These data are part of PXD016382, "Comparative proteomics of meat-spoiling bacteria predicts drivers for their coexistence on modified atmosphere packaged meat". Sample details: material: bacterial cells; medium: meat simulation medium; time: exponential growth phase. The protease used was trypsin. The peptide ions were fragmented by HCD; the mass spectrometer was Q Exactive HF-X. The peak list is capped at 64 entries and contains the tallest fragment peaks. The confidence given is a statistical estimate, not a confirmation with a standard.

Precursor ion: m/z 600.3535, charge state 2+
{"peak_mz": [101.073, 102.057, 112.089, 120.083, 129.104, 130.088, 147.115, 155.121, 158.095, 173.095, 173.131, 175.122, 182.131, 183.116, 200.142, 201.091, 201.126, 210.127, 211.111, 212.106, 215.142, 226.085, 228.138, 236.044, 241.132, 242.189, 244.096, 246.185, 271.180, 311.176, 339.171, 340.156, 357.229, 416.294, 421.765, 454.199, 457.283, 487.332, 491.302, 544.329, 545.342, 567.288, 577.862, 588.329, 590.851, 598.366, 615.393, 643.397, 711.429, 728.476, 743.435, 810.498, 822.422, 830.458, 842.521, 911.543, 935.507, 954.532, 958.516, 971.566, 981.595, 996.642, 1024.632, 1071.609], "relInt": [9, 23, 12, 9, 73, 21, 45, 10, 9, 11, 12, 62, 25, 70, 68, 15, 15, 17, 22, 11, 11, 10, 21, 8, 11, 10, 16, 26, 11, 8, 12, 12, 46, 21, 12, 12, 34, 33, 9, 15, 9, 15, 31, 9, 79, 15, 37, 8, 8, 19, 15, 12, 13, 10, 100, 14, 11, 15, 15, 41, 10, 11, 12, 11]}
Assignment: KLQELMPNVK, good
Modified residues: none
Calculated mass: 1198.6744 Da
Intensity explained: 20%
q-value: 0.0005
Precursor neutral mass: 1198.692 Da
Residues whose order the peaks leave open: E4-L5, P7-N8
Ions assigned:
ion	m/z
imm Q	101.07
imm E	102.06
y1-H2O	129.10
y1-NH3	130.09
y1	147.12
b2	242.19
y2	246.19
y4	457.28
y5	588.33
y7	830.46
y8	958.52
y9	1071.61
Likely interfering peptide: QVENIQAGLVK/2 at m/z 599.84, with b2 228.14, y4 416.29, y5 487.33, y6 615.39, y7 728.48, y8 842.52, y9 971.57